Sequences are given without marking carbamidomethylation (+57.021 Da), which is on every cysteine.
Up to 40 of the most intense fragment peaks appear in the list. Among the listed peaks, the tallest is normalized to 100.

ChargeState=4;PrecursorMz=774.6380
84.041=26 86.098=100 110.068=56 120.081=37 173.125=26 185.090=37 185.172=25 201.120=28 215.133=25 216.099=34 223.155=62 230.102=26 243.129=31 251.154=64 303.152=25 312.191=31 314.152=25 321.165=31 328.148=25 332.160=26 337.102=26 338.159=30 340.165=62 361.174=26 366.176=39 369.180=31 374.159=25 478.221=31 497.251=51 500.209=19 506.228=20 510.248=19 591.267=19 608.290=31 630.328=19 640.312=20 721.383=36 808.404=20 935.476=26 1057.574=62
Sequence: HIDNQISQESVDSMIEIVNANFSLVHR (0.60)
Precursor neutral mass: 3094.523 Da
Fragment ions: 86.098 [imm L/I]; 110.068 [imm H]; 120.081 [imm F]; 216.099 [int(SQ)]; 223.155 [a2]; 251.154 [b2]; 312.191 [y2]; 366.176 [b3]; 591.267 [b5-NH3]; 608.290 [b5]; 721.383 [b6]; 808.404 [b7]; 1057.574 [y9]

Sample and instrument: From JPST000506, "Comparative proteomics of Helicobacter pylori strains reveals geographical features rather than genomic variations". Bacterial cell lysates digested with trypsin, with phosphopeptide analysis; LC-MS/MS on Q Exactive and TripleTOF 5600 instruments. The sample: organism: Helicobacter pylori. Proteolysis was carried out with trypsin.